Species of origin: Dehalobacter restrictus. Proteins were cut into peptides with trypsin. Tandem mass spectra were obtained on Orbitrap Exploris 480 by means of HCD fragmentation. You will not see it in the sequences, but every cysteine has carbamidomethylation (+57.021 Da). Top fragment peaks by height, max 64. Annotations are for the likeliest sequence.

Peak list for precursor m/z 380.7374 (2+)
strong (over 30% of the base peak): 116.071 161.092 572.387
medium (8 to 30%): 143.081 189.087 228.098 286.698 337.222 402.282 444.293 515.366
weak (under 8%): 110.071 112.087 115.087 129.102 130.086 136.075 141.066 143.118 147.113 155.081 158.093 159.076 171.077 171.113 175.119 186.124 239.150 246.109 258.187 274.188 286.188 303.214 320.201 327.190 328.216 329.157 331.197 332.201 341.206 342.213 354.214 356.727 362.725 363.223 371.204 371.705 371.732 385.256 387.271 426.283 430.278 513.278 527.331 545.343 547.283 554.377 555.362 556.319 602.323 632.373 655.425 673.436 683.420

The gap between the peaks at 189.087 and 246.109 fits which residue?
A difference of 57.022 is observed; it matches glycine (G), residue mass 57.021.

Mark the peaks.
{"147.113": "y(1)", "303.214": "y(2)", "402.282": "y(3)", "515.366": "y(4)", "258.187": "y(4)++", "572.387": "y(5)", "286.698": "y(5)++", "673.436": "y(6)", "337.222": "y(6)++", "189.087": "b(2)", "246.109": "b(3)", "129.102": "y(1)-H2O", "130.086": "y(1)-NH3", "286.188": "y(2)-NH3", "385.256": "y(3)-NH3", "555.362": "y(5)-NH3", "655.425": "y(6)-H2O", "328.216": "y(6)-H2O++", "171.077": "b(2)-H2O", "228.098": "b(3)-H2O", "161.092": "a(2)", "371.732": "parent-H2O++", "141.066": "int. TG-H2O", "143.118": "int. GI-CO", "159.076": "int. TG", "171.113": "int. GI", "426.283": "int. GIVR", "112.087": "Imm-R-NH3"}

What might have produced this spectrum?
STGIVRK, probability 99%

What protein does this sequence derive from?
AbrB/MazE/SpoVT family DNA-binding domain-containing protein (GQ588_00875, A0A857DGF9), residues 3 to 9.